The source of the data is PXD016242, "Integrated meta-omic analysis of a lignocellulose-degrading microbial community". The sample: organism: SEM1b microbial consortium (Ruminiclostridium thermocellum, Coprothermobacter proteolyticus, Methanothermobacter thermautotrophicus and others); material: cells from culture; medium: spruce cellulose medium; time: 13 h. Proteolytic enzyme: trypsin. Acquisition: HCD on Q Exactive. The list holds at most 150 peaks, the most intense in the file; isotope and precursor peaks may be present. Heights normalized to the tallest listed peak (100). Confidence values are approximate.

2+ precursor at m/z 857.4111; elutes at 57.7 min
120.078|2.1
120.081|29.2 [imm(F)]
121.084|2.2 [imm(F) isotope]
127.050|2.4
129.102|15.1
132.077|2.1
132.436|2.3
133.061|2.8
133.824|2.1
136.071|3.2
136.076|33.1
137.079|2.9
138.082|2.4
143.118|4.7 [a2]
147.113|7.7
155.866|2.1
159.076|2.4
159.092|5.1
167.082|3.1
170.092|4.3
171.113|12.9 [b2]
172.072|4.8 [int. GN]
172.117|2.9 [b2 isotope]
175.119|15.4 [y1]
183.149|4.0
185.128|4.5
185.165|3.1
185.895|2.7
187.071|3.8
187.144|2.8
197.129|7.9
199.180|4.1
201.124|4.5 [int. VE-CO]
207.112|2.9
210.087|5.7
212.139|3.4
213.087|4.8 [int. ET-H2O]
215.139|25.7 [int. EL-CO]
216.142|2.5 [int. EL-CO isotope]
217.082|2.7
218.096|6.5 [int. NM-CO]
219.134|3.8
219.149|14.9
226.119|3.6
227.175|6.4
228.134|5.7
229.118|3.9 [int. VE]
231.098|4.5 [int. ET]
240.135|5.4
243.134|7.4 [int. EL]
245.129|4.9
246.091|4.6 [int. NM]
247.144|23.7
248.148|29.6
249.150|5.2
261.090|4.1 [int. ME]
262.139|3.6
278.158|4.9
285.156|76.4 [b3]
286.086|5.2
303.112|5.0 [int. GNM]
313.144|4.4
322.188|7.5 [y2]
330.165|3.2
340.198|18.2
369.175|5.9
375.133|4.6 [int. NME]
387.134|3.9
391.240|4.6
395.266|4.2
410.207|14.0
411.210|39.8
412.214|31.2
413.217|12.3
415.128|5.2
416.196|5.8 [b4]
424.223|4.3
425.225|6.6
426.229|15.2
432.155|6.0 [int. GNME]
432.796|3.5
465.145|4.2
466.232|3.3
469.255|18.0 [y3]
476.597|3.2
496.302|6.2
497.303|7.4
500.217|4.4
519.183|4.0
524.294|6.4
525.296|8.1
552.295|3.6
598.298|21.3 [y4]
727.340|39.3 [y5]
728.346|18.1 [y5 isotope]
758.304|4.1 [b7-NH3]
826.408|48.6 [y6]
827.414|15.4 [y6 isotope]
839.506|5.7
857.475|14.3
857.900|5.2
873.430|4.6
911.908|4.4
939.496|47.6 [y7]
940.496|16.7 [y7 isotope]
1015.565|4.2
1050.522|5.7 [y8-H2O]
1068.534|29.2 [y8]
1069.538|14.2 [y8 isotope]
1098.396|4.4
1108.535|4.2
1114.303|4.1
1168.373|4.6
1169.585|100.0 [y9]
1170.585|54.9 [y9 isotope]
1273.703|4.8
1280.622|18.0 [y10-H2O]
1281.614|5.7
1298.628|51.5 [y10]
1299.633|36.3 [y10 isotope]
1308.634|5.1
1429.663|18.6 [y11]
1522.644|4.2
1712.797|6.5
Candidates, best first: {"LGNMETELVEEFFR": "99%"}
Elemental formula: C76H116N18O25S
Theoretical neutral mass: 1712.8080 Da
Error: -0.2 ppm
Share of listed intensity explained: 59%
Bond coverage: 12 of 13
From protein: Imidazoleglycerol-phosphate dehydratase (hisB, A3DJF3)
Protein's organism: Acetivibrio thermocellus